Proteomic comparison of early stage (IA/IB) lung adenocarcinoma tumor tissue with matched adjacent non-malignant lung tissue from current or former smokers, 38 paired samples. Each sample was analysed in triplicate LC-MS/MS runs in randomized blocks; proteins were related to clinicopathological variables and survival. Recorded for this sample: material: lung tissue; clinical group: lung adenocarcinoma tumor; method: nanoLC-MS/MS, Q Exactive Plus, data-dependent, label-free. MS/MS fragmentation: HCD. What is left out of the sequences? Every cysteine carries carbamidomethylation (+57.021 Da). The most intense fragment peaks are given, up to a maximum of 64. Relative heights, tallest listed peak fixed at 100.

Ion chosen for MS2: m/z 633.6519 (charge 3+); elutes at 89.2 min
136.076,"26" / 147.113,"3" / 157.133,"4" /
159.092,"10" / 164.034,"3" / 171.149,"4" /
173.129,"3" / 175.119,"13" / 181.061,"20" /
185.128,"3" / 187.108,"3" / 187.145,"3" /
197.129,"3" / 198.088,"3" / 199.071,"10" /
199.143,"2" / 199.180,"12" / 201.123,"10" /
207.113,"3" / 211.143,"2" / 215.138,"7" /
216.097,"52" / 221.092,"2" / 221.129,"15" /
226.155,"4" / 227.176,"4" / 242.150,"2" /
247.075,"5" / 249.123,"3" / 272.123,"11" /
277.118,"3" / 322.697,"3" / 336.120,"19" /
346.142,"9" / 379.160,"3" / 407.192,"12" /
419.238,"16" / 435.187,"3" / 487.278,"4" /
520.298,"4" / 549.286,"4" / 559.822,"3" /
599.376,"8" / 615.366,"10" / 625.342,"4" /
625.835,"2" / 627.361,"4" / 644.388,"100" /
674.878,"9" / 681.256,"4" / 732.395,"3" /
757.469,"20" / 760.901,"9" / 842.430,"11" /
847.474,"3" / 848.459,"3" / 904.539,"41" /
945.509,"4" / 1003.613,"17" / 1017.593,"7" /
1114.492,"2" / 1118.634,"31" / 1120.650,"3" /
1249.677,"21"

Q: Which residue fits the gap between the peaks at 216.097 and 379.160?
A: Gap of 163.063 observed, consistent with residue mass 163.063 for tyrosine (Y).

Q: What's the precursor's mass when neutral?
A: 1897.934 Da, calculated as (m/z − 1.00728) × 3.

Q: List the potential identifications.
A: SQYGDVMDVFIPKPFR (secure)

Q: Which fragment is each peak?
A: {"imm. Y": 136.08, "y1": 175.12, "b2-H2O": 198.09, "b2-NH3": 199.07, "IP internal": 211.14, "b2": 216.10, "YG internal": 221.09, "PK internal": 226.16, "MD internal": 247.08, "GDV internal": 272.12, "y5 2+": 322.70, "YGD internal": 336.12, "DVM internal": 346.14, "b3": 379.16, "y3": 419.24, "YGDV internal": 435.19, "y9 2+": 559.82, "y10 2+": 625.34, "y5-NH3": 627.36, "y5": 644.39, "y11 2+": 674.88, "y12 2+": 732.40, "y6": 757.47, "y13 2+": 760.90, "y14 2+": 842.43, "y7": 904.54, "y8": 1003.61, "y9": 1118.63, "y10": 1249.68}

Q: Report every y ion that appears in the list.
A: y1, y3, y5, y6, y7, y8, y9, y10, y11, y12, y13 and y14.